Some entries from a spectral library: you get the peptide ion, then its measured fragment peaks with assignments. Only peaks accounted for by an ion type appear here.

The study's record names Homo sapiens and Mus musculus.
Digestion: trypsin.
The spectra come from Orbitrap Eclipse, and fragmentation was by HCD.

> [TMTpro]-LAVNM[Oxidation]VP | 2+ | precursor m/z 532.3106
214.118		6 internal VN;
215.139		3 y2;
262.085		6 internal NM[Oxidation];
285.156		1 internal AVN;
305.214		7 whole tag;
361.154		1 internal VNM[Oxidation];
390.304		11 a1;
418.299		40 b1;
461.341		2 a2;
489.336		77 b2;
560.409		6 a3;
588.404		60 b3;
674.452		7 a4;
702.447		100 b4;
785.483		10 b5-CH4SO;
849.481		10 b5
How sure: 90%

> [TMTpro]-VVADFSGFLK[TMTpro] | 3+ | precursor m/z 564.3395
120.081		74 Imm-F;
187.071		2 internal AD;
217.097		5 internal FS-H2O;
235.108		5 internal FS;
263.102		4 internal DF;
305.214		21 whole tag;
376.288		6 a1;
404.283		21 b1;
419.257		13 y5-H2O^2+;
451.320		100 y1;
503.351		24 b2;
546.394		3 a3;
574.388		16 b3;
689.415		62 b4;
711.472		3 y3;
768.493		5 y4;
808.487		3 a5;
836.483		6 b5;
923.516		4 b6;
962.525		6 b7-H2O;
980.536		13 b7
How sure: 99%

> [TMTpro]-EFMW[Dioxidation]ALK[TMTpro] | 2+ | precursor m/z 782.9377
120.081		9 Imm-F;
305.215		31 whole tag;
406.262		26 a1;
434.257		100 b1;
451.320		49 y1;
553.331		44 a2;
564.404		27 y2;
581.326		73 b2;
635.441		35 y3;
684.371		18 a3;
712.366		39 b3;
835.500		5 y4-H2O;
853.511		3 y4;
912.423		8 b4-H2O;
930.434		21 b4;
1001.470		14 b5;
1114.555		5 b6
How sure: 90%

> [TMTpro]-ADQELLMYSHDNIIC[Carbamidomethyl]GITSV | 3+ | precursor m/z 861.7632
136.076		46 Imm-Y;
161.092		22 internal TS-CO;
171.076		12 internal TS-H2O;
189.087		30 internal TS;
205.118		33 y2;
215.139		8 internal IT;
218.059		23 internal C[Carbamidomethyl]G;
225.098		11 internal SH;
253.093		20 internal HD;
272.161		9 internal GIT;
305.215		11 whole tag;
306.166		9 y3;
331.144		22 internal IC[Carbamidomethyl]G;
340.125		13 internal SHD;
367.136		15 internal HDN;
376.252		16 b1;
454.168		13 internal SHDN;
491.279		37 b2;
503.189		8 internal YSHD;
619.338		26 b3;
720.386		13 a4;
737.870		10 b10-H2O^2+;
748.381		100 b4;
804.388		76 b11^2+;
852.403		10 b12-H2O^2+;
917.951		32 b13^2+;
974.547		82 b6;
1105.587		57 b7;
1268.650		28 b8;
1337.670		10 b9-H2O;
1355.682		20 b9
How sure: 99%

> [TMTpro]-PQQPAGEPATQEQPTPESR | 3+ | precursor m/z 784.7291
141.102		26 internal PA-CO;
169.097		28 internal PA;
175.119		15 y1;
181.097		7 internal PT-H2O;
199.108		8 internal PT;
209.092		5 internal EP-H2O;
226.119		22 internal QP;
227.103		10 internal EP;
230.113		14 internal TQ;
240.098		6 internal QE-H2O;
252.134		14 internal PAT-H2O;
258.108		8 internal QE;
262.151		32 y2;
270.144		8 internal PAT;
305.214		25 whole tag;
327.166		13 internal QPT;
355.161		13 internal EQP;
359.157		5 internal TQE;
374.273		5 a1;
398.204		7 internal PATQ;
471.220		18 y4-NH3;
488.246		34 y4;
502.330		13 a2;
527.246		6 y9-H2O^2+;
530.326		59 b2;
589.293		6 y5;
630.389		21 a3;
641.358		6 b3-NH3;
655.304		5 internal PATQEQ;
658.384		100 b3;
668.335		6 y6-H2O;
686.346		69 y6;
796.394		5 y7-H2O;
797.379		15 y7-NH3;
814.404		17 y7;
826.474		10 b5;
883.493		14 b6;
943.446		19 y8;
984.542		14 a7;
1012.536		28 b7;
1054.479		5 y9-NH3;
1071.501		11 y9;
1172.552		12 y10;
1243.588		9 y11;
1322.629		6 y12-H2O;
1323.625		6 y12-NH3;
1340.640		36 y12;
1526.702		5 y14
How sure: 99%

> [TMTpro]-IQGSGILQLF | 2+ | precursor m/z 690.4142
120.080		10 Imm-F;
143.118		4 internal GI-CO;
166.086		9 y1;
171.113		2 internal GI;
214.155		5 internal LQ-CO;
242.150		15 internal LQ;
279.170		6 y2;
305.214		9 whole tag;
389.218		3 y3-H2O;
390.303		9 a1;
418.298		29 b1;
546.357		15 b2;
603.377		8 b3;
672.400		3 b4-H2O;
719.436		3 a5;
729.421		8 b5-H2O;
730.404		1 b5-NH3;
747.431		100 b5;
832.520		19 a6;
842.505		2 b6-H2O;
860.515		53 b6;
945.602		3 a7;
973.598		14 b7;
1101.655		4 b8
How sure: 99%